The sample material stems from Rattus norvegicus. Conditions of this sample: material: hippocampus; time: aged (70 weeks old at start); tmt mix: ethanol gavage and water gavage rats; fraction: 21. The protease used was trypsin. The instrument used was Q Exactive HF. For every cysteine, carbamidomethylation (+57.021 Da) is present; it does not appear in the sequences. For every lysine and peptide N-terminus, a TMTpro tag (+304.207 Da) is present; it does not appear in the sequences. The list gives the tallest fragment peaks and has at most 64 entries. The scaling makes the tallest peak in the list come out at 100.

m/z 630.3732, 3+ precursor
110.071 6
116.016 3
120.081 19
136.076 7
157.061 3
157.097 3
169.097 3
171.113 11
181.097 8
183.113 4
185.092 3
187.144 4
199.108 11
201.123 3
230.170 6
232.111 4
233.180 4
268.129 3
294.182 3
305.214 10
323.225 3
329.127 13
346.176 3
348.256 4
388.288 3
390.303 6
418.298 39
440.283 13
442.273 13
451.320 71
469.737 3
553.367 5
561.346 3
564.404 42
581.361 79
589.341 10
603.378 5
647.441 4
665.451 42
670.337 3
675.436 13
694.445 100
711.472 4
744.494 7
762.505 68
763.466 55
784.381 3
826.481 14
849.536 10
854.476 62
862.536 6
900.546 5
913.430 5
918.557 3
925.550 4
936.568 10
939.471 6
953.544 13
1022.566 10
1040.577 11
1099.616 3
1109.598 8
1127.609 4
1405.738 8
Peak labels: 694.445 b3, 581.361 b2, 451.320 y1, 762.505 y4, 854.476 b4, 665.451 y3, 564.404 y2, 418.298 b1, 826.481 a4, 953.544 b5, 171.113 internal PT-CO, 1040.577 b6, 199.108 internal PT, 936.568 y6, 305.214 whole tag, 1022.566 b6-H2O, 849.536 y5, 1109.598 b7-H2O, 181.097 internal PT-H2O, 136.076 imm Y, 744.494 y4-H2O, 390.303 a1, 553.367 a2, 647.441 y3-H2O, 925.550 a5, 1127.609 b7, 1099.616 a7, 918.557 y6-H2O, 157.097 internal SP-CO, 185.092 internal SP
Candidates, best first:
  LYLCVSSPTIK - 99%
Modifications: only the fixed ones
Calculated mass: 1888.0989 Da
Explained intensity: 73%
Bond coverage: 10 of 10